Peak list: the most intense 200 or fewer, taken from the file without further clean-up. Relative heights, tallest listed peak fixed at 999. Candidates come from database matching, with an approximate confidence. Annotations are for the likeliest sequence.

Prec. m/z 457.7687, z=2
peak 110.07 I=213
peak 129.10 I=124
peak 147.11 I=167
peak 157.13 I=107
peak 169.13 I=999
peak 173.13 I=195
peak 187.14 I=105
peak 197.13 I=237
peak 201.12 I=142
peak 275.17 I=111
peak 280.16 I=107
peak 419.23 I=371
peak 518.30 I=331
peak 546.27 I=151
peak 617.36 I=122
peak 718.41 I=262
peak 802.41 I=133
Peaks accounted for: 147.11 -> y1 +K, 275.17 -> y3 +GA, 419.23 -> y5 +GS, 518.30 -> y6 +V, 617.36 -> y7 +V, 718.41 -> y8 +T, 197.13 -> b2 +PV, 129.10 -> y1-H2O, 201.12 -> y2-NH3, 280.16 -> b3-H2O, 169.13 -> a2
Suggested sequence: PVTVVGSGAK [almost certain, 99%]
Elemental formula: C40H71N11O13 | Calculated mass: 913.5233 Da | Intensity explained: 77% | Precursor neutral mass: 913.523 Da | Peptide ends: one end was not made by the enzyme | Order not shown by the fragments: P1-V2, G6-S7, G8-A9

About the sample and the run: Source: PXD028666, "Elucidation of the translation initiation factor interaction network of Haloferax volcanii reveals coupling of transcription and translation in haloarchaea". The sample originates from Haloferax volcanii. Cleaved with trypsin. Data were collected with HCD fragmentation on LTQ Orbitrap Velos.